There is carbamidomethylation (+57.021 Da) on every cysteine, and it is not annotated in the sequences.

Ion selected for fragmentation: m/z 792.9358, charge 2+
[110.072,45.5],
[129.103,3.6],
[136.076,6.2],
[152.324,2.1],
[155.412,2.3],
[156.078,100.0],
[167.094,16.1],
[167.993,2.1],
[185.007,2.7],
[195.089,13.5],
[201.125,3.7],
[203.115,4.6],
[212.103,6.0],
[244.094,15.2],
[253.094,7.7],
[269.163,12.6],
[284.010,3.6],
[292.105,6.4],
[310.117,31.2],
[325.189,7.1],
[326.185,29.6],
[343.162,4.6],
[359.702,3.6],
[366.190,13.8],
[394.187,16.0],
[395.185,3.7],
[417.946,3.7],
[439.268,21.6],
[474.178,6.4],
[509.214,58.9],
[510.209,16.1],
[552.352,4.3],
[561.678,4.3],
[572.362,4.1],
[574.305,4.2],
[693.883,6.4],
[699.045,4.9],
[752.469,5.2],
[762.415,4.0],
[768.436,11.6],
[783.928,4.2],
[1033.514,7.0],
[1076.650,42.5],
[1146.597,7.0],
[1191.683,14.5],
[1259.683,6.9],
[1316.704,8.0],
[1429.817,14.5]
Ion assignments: 156.078: y1; 269.163: y2; 326.185: y3; 439.268: y4; 552.352: y5; 752.469: y7; 1076.650: y10; 1191.683: y11; 394.187: b4; 509.214: b5; 1033.514: b10; 1146.597: b11; 1259.683: b12; 1316.704: b13; 366.190: a4; 783.928: p-H2O++; 167.094: GH-CO internal; 195.089: GH internal; 201.125: LS internal; 212.103: PN internal; 253.094: HD internal; 310.117: GHD internal; 325.189: PNL internal; 110.072: Imm-H
Candidates, best first:
* AQGHDPNLSLLLGIH	99%
Modified residues: none
Precursor error: +9.5 ppm
Source protein: Centrosomal protein of 85 kDa (CEP85, Q6P2H3)
Protein positions: 695-709
Taxon: Homo sapiens

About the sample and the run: The sample was taken from Homo sapiens. The technique used to fragment the peptides was HCD.